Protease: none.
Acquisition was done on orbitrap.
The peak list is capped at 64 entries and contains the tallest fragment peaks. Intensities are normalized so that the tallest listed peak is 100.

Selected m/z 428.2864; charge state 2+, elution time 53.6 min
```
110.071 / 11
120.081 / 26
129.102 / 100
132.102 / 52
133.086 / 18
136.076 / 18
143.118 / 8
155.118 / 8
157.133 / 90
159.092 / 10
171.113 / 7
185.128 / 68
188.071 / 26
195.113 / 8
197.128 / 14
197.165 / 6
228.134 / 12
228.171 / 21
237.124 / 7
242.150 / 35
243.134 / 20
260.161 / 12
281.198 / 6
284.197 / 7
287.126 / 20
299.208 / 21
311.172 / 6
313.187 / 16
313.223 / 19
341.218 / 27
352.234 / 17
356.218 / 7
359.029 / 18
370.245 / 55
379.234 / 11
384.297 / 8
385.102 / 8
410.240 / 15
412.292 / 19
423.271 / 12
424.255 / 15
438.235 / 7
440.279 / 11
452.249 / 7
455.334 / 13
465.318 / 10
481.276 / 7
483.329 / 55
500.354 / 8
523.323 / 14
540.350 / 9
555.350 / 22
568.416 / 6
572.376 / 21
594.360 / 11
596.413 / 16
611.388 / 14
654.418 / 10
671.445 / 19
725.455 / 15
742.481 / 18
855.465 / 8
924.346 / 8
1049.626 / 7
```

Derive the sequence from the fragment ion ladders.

Since the precursor at m/z 428.2864 has charge 2+, its neutral mass is 854.558 Da.

y series read C-terminus first; origin at water plus a proton (19.018):
y1 132.102: +113.084 = L/I
y2 260.161: +128.059 = Q
y 572.376: +312.215 = maybe R + R
y 671.445: +99.069 = V
y 742.481: +71.036 = A
Spacing between the final y ion and MH+: 113.08 = L/I

With a proton (1.007) as the starting point, the b ladder from the N-terminus reads:
b2 185.128: +184.121 = a gap consistent with A + L/I
b3 284.197: +99.069 = V
b4 412.292: +128.095 = K
b5 483.329: +71.037 = A
b6 596.413: +113.084 = L/I
Subtracting water and the last b ion from MH+: 241.14 = a gap consistent with L/I + Q

Spectrum assigned to IAVKALQI (calc. 854.559 Da). The masses do not tell L from I, so that choice is not read from the ladders.

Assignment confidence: 0.99
Peak labels:
132.102  y1
157.133  a2
185.128  b2
242.150  y2-H2O
243.134  y2-NH3
260.161  y2
284.197  b3
299.208  int(AVK)
313.187  int(ALQ)
313.223  int(KAL)
356.218  y3-NH3
370.245  int(AVKA)
384.297  a4
412.292  b4
455.334  a5
465.318  b5-H2O
483.329  b5
555.350  y5-NH3
568.416  a6
572.376  y5
596.413  b6
654.418  y6-NH3
671.445  y6
725.455  y7-NH3
742.481  y7